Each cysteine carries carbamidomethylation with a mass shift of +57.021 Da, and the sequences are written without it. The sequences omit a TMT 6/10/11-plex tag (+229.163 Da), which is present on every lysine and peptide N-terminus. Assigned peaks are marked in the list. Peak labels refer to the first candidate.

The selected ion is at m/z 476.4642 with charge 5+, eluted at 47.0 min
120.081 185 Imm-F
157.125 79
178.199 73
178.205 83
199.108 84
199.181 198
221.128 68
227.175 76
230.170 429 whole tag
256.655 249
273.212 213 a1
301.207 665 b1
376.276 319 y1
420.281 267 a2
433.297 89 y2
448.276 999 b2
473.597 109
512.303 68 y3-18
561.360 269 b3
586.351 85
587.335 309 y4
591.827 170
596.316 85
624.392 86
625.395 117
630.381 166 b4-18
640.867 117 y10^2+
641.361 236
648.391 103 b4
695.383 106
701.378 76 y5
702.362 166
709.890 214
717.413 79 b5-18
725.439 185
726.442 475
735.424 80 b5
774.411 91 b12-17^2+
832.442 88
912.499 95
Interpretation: AFLSSPEHVNRPINGN[Ammonia-loss]GK
Chance of being right: 50%
Alternative assignments: AFLSSPEHVN[Ammonia-loss]RPINGNGK, probability 15%; AFLSSPEHVNRPIN[Ammonia-loss]GNGK, probability 5%; another sequence or form, probability 30%
Neutral mass: 2377.285 Da

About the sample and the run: The sample is from Mus musculus. Conditions of this sample: run type: fraction series; material: liver; genotype: Hlcs floxed; time: 24 h fasted; tmt mix: eGFP-injected control and iCre-injected Hlcs liver knockout; fraction: 8. Proteins were proteolysed with trypsin. Acquired on Orbitrap Fusion Lumos with HCD.